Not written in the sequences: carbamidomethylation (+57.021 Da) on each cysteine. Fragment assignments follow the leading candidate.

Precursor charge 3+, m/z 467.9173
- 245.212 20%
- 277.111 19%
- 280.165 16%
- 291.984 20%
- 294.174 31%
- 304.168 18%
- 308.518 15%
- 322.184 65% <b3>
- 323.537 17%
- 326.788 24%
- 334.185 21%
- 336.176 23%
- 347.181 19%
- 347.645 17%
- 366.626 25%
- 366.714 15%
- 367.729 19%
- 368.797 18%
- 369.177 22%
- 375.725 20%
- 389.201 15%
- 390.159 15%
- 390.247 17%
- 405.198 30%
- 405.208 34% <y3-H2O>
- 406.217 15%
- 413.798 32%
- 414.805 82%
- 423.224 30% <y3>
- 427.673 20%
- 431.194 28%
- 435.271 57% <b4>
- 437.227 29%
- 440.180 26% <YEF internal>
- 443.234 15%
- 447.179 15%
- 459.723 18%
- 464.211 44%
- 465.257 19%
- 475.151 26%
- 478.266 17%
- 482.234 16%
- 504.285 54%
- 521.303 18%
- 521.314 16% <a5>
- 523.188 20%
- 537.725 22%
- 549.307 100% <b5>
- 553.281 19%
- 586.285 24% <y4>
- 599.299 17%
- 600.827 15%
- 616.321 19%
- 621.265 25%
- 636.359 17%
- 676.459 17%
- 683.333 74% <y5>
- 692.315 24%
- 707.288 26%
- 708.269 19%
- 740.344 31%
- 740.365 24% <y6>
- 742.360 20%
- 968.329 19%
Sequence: LAHLNLGPYEFK
Estimated probability: 99%
Other candidates: nothing close
Mods: none | Residues whose order the peaks leave open: L1-H3, E10-K12

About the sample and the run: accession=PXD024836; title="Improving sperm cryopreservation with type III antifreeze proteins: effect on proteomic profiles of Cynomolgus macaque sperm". The sample: organism: Macaca fascicularis; material: sperm. The protease here was trypsin. Note that the instrument was timsTOF Pro.